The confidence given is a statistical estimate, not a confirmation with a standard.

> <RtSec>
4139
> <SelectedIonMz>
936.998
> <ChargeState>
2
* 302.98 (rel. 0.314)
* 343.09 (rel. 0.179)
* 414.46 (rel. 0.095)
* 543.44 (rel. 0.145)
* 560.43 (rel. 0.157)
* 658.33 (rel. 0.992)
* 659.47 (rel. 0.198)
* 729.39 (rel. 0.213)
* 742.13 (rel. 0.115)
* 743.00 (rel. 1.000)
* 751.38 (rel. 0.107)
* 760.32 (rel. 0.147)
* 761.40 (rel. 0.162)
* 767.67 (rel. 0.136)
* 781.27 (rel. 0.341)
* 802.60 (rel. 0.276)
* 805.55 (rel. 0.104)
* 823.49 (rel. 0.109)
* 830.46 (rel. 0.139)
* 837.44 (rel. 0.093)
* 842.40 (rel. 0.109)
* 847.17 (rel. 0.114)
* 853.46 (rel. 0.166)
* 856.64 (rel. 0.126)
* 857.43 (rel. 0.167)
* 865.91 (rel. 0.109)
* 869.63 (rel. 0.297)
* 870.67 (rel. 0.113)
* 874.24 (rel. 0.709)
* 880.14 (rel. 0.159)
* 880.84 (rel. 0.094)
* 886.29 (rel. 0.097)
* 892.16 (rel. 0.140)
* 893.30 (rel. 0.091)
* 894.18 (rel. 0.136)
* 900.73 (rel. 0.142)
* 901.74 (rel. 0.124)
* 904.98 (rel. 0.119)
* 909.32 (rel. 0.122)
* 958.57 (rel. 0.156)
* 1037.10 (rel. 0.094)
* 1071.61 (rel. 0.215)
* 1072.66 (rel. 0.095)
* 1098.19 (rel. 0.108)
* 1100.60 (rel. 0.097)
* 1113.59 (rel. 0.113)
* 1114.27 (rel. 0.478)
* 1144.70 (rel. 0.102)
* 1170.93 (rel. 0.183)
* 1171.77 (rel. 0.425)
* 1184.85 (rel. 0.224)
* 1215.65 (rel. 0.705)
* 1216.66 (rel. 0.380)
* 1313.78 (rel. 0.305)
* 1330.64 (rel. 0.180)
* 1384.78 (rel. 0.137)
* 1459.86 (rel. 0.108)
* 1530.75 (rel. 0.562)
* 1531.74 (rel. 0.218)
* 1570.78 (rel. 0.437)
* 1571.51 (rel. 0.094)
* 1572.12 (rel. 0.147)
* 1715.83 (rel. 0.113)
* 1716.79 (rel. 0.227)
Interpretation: (+229.16)-IAEDAQTLIEAADGAR
Confidence: 99%
Modified residues: a TMT 6/10/11-plex tag on the N-terminus | Monoisotopic mass: 1871.9792 Da | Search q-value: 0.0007 | Observed mass: 1871.981 Da | Residues the ladder does not order: A2-E3, I9-E10, A12-D13, G14-R16
Peaks accounted for:
b4 658.33
y12 1215.65
y15 1530.75
b13 1570.78
y12 M+1 1216.66
y3 302.98
b10 1313.78
y15 M+1 1531.74
b8 1071.61
b5 729.39
b4 M+1 659.47
y13 1330.64
b6 857.43
b7 958.57
b3 543.44
b11 1384.78
y11 1144.70
b8 M+1 1072.66

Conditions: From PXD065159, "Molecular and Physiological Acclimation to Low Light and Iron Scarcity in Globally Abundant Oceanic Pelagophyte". Taxonomy: Pelagomonas calceolata. Sample conditions: strain: CCMP1756; material: cells; medium: Aquil synthetic seawater; mixed conditions: iron replete, deplete and resupply at high and low light, day and night, plus pooled reference; fraction: 3. Digestion was done with trypsin. Setup: LTQ Orbitrap Velos, CID. Fragment m/z values are accurate only to about 0.5.